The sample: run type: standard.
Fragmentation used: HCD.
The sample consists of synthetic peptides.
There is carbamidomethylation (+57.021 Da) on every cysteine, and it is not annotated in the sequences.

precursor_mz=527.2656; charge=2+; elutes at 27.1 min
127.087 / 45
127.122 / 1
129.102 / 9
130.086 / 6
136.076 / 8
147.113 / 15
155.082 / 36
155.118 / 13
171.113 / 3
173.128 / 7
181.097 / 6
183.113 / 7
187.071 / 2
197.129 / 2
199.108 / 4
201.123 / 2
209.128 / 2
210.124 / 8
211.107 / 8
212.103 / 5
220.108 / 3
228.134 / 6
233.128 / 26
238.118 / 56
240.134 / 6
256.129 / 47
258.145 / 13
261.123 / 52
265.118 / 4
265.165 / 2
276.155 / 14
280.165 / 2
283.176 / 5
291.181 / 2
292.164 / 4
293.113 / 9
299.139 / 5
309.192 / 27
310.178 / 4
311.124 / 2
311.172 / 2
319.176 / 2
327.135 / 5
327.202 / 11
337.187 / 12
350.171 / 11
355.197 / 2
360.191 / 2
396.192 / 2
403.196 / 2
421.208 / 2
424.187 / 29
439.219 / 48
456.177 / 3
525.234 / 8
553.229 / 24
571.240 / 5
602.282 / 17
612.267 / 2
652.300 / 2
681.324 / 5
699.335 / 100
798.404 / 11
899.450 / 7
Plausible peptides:
1. GPTVPYYEK, 99%
Error: -1.2 ppm; Intensity explained: 85%
Annotation: 127.087 -> a2, 129.102 -> y1-H2O, 130.086 -> y1-NH3, 136.076 -> immonium Y, 147.113 -> y1, 155.082 -> b2, 171.113 -> int PT-CO, 173.128 -> int TV-CO, 181.097 -> int PT-H2O, 183.113 -> int TV-H2O, 197.129 -> int VP, 199.108 -> int PT, 201.123 -> int TV, 228.134 -> a3, 233.128 -> int PY-CO, 238.118 -> b3-H2O, 256.129 -> b3, 258.145 -> y2-H2O, 261.123 -> int PY, 265.118 -> int YE-CO, 276.155 -> y2, 293.113 -> int YE, 299.139 -> int YY-CO, 327.135 -> int YY, 327.202 -> a4, 337.187 -> b4-H2O, 350.171 -> y5++, 355.197 -> b4, 360.191 -> int VPY, 421.208 -> y3-H2O, 424.187 -> int PYY, 439.219 -> y3, 456.177 -> int YYE, 553.229 -> int PYYE, 602.282 -> y4, 681.324 -> y5-H2O, 699.335 -> y5, 798.404 -> y6, 899.450 -> y7